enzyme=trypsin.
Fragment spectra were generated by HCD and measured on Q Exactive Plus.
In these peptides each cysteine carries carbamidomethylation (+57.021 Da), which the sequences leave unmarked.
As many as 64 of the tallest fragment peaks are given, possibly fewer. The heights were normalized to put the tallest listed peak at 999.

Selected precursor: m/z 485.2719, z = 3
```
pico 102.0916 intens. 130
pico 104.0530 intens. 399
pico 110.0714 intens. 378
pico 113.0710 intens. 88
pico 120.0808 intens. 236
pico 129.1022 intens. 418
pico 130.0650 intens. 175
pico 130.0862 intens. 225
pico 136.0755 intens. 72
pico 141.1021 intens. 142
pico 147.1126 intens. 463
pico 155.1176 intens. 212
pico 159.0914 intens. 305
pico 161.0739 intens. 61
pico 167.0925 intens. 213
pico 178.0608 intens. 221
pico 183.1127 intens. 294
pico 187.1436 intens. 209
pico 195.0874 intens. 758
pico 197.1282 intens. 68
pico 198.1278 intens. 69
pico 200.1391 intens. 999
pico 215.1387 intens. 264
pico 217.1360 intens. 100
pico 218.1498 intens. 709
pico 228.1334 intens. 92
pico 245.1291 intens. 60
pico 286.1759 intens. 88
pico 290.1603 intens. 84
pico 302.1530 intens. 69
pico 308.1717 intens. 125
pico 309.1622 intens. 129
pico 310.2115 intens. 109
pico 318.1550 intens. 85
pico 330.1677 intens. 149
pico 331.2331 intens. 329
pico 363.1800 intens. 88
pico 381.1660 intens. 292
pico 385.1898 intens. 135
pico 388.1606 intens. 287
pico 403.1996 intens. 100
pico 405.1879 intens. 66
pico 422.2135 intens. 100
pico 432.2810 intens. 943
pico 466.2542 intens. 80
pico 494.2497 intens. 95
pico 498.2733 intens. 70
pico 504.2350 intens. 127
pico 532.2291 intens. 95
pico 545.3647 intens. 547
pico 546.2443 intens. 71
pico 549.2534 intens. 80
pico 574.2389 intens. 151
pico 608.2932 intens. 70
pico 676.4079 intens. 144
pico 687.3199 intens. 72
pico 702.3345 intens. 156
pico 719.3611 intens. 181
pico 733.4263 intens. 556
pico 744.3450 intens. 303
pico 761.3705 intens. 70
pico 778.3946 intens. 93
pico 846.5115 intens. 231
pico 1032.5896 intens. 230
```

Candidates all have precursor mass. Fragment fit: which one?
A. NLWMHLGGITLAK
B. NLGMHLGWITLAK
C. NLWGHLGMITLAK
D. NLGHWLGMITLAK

Final answer: D, NLGHWLGMITLAK.

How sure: 0.99
Peak identities:
ion	m/z
M immonium	104.05
H immonium	110.07
y1-18	129.10
y1-17	130.09
y1	147.11
W immonium	159.09
internal GH-28	167.09
internal IT-28	187.14
internal GH	195.09
internal IT-18	197.13
a2	200.14
internal IT	215.14
internal MI-28	217.14
y2	218.15
b2	228.13
internal MI	245.13
internal TLA	286.18
internal LGM	302.15
internal LGH	308.17
y3	331.23
internal GHW	381.17
internal GMIT	403.20
b4-17	405.19
b4	422.21
y4	432.28
internal LGHW	494.25
y5	545.36
b5	608.29
y6	676.41
y7	733.43
b7-17	761.37
b7	778.39
y8	846.51
y9	1032.59